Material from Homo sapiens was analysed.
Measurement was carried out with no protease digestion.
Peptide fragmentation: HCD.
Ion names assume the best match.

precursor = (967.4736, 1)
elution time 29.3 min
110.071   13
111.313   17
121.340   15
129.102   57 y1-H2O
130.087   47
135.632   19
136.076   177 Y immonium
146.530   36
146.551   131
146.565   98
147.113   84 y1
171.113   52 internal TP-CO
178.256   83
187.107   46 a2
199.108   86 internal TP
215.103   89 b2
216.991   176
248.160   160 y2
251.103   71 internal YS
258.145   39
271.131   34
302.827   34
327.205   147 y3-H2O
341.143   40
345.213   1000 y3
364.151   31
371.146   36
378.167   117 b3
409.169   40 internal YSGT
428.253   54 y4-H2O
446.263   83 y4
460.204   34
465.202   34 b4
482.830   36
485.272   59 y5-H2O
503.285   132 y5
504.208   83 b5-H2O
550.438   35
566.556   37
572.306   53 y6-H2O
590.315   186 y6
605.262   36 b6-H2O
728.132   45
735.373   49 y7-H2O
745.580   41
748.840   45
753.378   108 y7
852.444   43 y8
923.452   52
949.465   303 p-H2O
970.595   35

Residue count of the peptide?
Length: 9 residues.

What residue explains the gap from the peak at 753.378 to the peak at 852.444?
The peaks are 99.066 apart, matching valine (V) with residue mass 99.068.

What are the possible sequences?
DVYSGTPTK
Posterior probability: 0.99

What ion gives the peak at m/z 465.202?
The annotation at m/z 465.202 is b4, which stands for the first 4 residues (DVYS), charge 1+.

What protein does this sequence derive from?
Histone RNA hairpin-binding protein (SLBP, Q14493), residues 233 to 241.

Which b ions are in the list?
b2, b3 and b4.

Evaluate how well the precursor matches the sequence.
The expected m/z is 967.4731, making the error +0.5 ppm.